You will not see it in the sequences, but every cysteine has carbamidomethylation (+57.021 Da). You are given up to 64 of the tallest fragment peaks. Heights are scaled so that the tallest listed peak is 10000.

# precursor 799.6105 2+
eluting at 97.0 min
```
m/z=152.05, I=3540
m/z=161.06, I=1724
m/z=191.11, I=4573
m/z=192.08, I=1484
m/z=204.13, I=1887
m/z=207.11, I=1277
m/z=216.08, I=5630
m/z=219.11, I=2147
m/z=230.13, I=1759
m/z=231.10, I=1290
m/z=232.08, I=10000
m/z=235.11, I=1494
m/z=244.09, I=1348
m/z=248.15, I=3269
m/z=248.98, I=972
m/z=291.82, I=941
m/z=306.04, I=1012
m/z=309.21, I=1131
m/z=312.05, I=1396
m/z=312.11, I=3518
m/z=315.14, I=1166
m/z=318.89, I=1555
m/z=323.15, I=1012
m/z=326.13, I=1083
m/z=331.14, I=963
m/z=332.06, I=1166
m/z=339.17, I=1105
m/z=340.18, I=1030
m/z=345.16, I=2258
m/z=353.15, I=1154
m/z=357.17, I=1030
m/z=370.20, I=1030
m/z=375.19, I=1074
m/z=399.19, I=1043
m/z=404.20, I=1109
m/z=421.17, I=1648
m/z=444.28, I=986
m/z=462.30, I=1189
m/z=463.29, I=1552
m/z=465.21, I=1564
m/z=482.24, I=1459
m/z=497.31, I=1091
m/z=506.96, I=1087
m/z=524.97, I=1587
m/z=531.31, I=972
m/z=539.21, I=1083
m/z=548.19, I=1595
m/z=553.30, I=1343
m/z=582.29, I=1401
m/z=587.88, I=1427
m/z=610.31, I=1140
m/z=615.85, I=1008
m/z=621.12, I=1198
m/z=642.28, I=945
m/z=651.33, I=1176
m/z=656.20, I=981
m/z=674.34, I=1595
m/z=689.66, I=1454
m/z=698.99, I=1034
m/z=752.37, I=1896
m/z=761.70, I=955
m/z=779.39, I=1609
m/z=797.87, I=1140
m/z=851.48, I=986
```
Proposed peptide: unidentified

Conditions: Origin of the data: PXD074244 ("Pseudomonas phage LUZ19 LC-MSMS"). Species sampled: Pseudomonas phage LUZ19. The proteins underwent trypsin digestion. Spectrometer: impact II.